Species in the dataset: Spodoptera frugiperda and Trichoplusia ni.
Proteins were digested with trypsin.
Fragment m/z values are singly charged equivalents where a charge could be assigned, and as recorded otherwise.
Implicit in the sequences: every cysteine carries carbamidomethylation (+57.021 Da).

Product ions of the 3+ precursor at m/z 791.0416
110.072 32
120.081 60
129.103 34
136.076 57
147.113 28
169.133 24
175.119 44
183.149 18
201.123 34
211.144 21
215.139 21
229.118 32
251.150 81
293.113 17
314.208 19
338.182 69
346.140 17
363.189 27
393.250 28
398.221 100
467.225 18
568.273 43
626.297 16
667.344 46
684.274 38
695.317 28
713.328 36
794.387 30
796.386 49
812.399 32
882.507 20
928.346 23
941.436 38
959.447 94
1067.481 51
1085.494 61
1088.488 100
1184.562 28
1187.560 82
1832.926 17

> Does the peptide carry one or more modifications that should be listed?
Yes - oxidation on M2.

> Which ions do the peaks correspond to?
y1 = 175.119; y2 = 338.182; y3 = 467.225; y4 = 568.273; y5 = 667.344; y6 = 796.386; y7 = 959.447; y8 = 1088.488; y9 = 1187.560; b5 = 626.297; b6 = 713.328; b7 = 812.399; b8 = 941.436; b10 = 1085.494; b11 = 1184.562; b6-H2O = 695.317; b7-H2O = 794.387; b10-H2O = 1067.481; internal VT = 201.123; internal ID = 229.118; internal EY = 293.113; H immonium = 110.072; Y immonium = 136.076

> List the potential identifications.
HM[+15.9949]IIDSVESGVVEYEVTEYR
Chance of being right: 98%

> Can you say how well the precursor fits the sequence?
The error is -0.8 ppm, given a calculated m/z of 791.0423.